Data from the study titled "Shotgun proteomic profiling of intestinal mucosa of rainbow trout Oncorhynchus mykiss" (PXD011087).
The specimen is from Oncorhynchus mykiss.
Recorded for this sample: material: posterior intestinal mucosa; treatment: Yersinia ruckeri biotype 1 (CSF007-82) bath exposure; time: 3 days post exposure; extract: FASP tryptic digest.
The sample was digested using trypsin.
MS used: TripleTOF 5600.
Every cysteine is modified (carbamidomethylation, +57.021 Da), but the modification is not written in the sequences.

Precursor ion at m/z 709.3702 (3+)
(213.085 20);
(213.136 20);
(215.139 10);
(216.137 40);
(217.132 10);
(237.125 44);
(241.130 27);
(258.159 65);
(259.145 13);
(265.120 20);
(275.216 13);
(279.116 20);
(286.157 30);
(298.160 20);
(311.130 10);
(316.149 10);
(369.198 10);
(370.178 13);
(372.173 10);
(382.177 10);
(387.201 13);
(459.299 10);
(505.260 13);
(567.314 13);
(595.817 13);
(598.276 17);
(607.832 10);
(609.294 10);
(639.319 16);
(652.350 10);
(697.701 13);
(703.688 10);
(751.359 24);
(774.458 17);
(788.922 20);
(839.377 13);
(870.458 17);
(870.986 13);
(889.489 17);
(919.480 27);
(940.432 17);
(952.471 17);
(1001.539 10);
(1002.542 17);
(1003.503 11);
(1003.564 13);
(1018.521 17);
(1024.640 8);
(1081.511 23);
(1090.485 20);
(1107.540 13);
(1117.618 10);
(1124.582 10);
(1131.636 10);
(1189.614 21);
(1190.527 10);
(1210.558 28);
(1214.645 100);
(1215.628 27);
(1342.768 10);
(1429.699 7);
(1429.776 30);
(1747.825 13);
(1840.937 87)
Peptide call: WVTYFSKPDIDAWELKK
Confidence: almost certain
Modified residues: none | Chemical formula: C103H148N22O27 | Explained intensity: 37% | Bonds covered: 9 of 16 | Observed mass: 2125.089 Da | Order taken from the database: W1-V2, S6-K7, A12-K17
Annotation:
774.458  y6
889.489  y7
1002.542  y8
1214.645  y10
607.832  y10++
1429.776  y12
788.922  y13++
870.458  y14++
1840.937  y15
286.157  b2
387.201  b3
505.260  b8++
369.198  b3-H2O
258.159  a2
703.688  p-NH3+++